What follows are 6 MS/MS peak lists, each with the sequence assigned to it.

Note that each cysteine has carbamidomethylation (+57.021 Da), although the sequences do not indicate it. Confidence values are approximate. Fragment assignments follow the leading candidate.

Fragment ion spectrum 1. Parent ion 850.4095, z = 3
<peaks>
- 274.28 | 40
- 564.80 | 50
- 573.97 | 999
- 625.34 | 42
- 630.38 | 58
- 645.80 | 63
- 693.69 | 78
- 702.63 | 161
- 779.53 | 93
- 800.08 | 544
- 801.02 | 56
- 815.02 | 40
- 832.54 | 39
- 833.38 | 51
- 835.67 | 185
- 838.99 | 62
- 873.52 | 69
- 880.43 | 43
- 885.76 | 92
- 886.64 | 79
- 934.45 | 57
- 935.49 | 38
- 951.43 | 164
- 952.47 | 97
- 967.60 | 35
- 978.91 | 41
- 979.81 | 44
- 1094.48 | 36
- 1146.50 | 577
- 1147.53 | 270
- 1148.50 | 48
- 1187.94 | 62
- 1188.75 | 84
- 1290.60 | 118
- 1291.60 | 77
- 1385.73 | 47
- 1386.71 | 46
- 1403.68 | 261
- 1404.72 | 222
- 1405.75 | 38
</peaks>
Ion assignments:
| m/z | ion |
|---|---|
| 573.97 | y10^2 |
| 1146.50 | y10 |
| 800.08 | y14^2 |
| 1147.53 | y10 13C |
| 1403.68 | b12 |
| 1404.72 | b12 13C |
| 835.67 | y15^2 |
| 951.43 | b8 |
| 702.63 | b12^2 |
| 1290.60 | b11 |
| 952.47 | b8 13C |
| 779.53 | b14^2 |
| 885.76 | y16^2 |
| 1291.60 | b11 13C |
| 645.80 | b11^2 |
| 630.38 | y11^2 |
| 934.45 | b8-17 |
| 1385.73 | b12-18 |
| 880.43 | b7 |
| 978.91 | y17^2 |
| 274.28 | y2 |
| 832.54 | y7 |
| 935.49 | b8-17 13C |
Candidates:
#1 LSNMFWTAPELIPGCNTLDDVR | strong, 90%
Calculated mass: 2548.2090 Da
Mass error: -0.9 ppm

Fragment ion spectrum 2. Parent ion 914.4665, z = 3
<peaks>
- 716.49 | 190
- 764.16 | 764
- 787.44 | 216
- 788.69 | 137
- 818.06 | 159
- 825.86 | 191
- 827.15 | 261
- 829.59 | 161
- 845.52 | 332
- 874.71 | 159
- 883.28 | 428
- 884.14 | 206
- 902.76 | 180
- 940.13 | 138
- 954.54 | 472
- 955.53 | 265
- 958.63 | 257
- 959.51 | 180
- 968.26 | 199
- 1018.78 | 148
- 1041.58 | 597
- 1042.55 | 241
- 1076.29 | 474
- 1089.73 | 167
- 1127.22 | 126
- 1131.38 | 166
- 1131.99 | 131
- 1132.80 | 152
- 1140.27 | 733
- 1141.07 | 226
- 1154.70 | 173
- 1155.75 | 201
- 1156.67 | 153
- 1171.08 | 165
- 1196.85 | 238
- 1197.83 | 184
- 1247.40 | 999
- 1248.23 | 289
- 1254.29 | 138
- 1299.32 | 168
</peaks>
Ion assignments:
| m/z | ion |
|---|---|
| 1247.40 | y23^2 |
| 1140.27 | y21^2 |
| 1076.29 | y20^2 |
| 883.28 | y16^2 |
| 845.52 | y8 |
| 827.15 | b15^2 |
| 958.63 | y9 |
| 1196.85 | y22^2 |
| 1155.75 | b21^2 |
| 968.26 | y18^2 |
| 716.49 | y7 |
| 959.51 | y9 13C |
| 1089.73 | y10 |
| 818.06 | b15-18^2 |
| 1018.78 | y19^2 |
| 1127.22 | b20^2 |
Candidates:
#1 TFTIQDTGIGMTKEEMIENLGTIAK | very strong, 99%
Calculated mass: 2740.3663 Da
Mass error: +4.1 ppm

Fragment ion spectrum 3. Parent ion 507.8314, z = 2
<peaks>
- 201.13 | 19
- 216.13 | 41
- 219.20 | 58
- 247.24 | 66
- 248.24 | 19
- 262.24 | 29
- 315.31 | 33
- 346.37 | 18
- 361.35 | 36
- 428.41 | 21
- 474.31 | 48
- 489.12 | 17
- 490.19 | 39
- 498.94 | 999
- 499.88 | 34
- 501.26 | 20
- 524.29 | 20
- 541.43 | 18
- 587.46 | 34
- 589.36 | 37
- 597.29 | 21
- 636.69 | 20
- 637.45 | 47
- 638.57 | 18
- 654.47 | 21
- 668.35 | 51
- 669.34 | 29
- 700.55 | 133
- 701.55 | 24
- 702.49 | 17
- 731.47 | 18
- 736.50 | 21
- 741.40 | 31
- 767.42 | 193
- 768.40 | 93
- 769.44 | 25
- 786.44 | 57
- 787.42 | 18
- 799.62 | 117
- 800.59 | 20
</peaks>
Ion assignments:
| m/z | ion |
|---|---|
| 498.94 | precursor-18^2 |
| 767.42 | b7 |
| 700.55 | y6 |
| 799.62 | y7 |
| 768.40 | b7 13C |
| 474.31 | y4 |
| 637.45 | b6-17 |
| 216.13 | b2 |
| 361.35 | y3 |
| 587.46 | y5 |
| 315.31 | b3 |
| 701.55 | y6 13C |
| 428.41 | b4 |
| 654.47 | b6 |
| 524.29 | b5-17 |
| 800.59 | y7 13C |
| 638.57 | b6-17 13C |
Candidates:
#1 NTVLLLLTK | very strong, 99%
Calculated mass: 1013.6485 Da
Mass error: -0.2 ppm

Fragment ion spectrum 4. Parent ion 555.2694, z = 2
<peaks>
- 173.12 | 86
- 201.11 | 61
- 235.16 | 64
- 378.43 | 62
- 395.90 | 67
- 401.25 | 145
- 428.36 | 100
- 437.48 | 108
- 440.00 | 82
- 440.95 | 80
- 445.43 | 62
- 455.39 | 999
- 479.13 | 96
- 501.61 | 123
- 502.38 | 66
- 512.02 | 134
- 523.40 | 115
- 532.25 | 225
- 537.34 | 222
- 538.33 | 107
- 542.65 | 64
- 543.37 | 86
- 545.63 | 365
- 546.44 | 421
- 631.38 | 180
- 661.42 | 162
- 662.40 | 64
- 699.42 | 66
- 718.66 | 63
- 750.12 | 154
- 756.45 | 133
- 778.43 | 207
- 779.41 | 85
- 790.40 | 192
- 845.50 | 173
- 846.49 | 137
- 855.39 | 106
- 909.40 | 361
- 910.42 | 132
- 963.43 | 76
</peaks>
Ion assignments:
| m/z | ion |
|---|---|
| 455.39 | y7^2 |
| 546.44 | precursor-18^2 |
| 909.40 | y7 |
| 778.43 | y6 |
| 631.38 | y5 |
| 910.42 | y7 13C |
| 479.13 | b4 |
| 173.12 | a2 |
| 779.41 | y6 13C |
| 201.11 | b2 |
Candidates:
#1 EAMM(ox)KDLQK | strong, 90%
Calculated mass: 1108.5257 Da
Mass error: -1.3 ppm

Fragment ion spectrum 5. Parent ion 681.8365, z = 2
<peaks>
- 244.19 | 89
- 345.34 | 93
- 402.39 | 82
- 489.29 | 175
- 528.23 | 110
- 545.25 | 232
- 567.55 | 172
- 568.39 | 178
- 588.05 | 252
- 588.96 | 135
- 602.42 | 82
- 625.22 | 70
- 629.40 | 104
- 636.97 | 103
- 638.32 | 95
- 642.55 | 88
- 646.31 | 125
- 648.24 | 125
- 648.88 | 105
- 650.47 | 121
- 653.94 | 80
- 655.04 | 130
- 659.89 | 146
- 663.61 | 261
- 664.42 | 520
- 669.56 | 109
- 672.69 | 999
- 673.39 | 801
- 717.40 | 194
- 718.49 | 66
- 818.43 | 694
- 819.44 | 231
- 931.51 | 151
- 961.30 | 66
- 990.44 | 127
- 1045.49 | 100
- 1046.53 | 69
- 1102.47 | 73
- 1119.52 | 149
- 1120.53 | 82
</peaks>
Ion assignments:
| m/z | ion |
|---|---|
| 672.69 | precursor-18^2 |
| 818.43 | y8 |
| 588.05 | y11^2 |
| 545.25 | b5 |
| 819.44 | y8 13C |
| 717.40 | y7 |
| 489.29 | y5 |
| 931.51 | y9 |
| 1119.52 | b11 |
| 990.44 | a10 |
| 646.31 | b6 |
| 528.23 | b5-17 |
| 629.40 | y12-18^2 or b6-17 |
| 1045.49 | y10 |
| 638.32 | y12^2 |
| 345.34 | y3 |
| 244.19 | y2 |
| 602.42 | y6 |
| 1120.53 | b11 13C |
| 1102.47 | b11-17 |
| 1046.53 | y10 13C |
| 961.30 | b9 |
| 718.49 | y7 13C |
Candidates:
#1 STENLTDLSGTPK | strong, 90%
Calculated mass: 1361.6674 Da
Mass error: -6.6 ppm

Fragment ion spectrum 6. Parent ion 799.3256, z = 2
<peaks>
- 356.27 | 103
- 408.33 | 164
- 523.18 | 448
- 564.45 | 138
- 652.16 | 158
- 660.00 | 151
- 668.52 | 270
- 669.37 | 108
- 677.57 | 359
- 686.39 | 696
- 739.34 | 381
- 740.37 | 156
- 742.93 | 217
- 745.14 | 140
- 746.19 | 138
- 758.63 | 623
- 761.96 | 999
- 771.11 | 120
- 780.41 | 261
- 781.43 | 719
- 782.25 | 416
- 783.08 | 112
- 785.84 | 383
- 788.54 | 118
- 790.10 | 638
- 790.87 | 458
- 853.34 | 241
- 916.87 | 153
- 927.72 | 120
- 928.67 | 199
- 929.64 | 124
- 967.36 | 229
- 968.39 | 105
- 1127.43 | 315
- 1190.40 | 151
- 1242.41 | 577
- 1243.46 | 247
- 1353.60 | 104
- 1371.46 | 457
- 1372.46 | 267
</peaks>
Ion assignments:
| m/z | ion |
|---|---|
| 686.39 | y11^2 |
| 790.10 | precursor-18^2 |
| 1242.41 | y10 |
| 1371.46 | y11 |
| 523.18 | y4 |
| 739.34 | y6 |
| 1127.43 | y9 |
| 1372.46 | y11 13C |
| 1243.46 | y10 13C |
| 853.34 | y7 |
| 967.36 | y8 |
| 742.93 | y12^2 |
| 408.33 | y3 |
| 652.16 | y5 |
| 740.37 | y6 13C |
| 1190.40 | b10 |
| 564.45 | y9^2 |
| 968.39 | y8 13C |
| 356.27 | b3 |
Candidates:
#1 LIEDCNNSEDTCK | very strong, 99%
Calculated mass: 1596.6396 Da
Mass error: -1.8 ppm

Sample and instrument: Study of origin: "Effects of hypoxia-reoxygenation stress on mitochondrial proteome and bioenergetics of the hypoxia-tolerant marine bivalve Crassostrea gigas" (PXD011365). Species: Magallana gigas. Protease for the digest: trypsin. The fragment scans are low resolution (about ±0.5 m/z).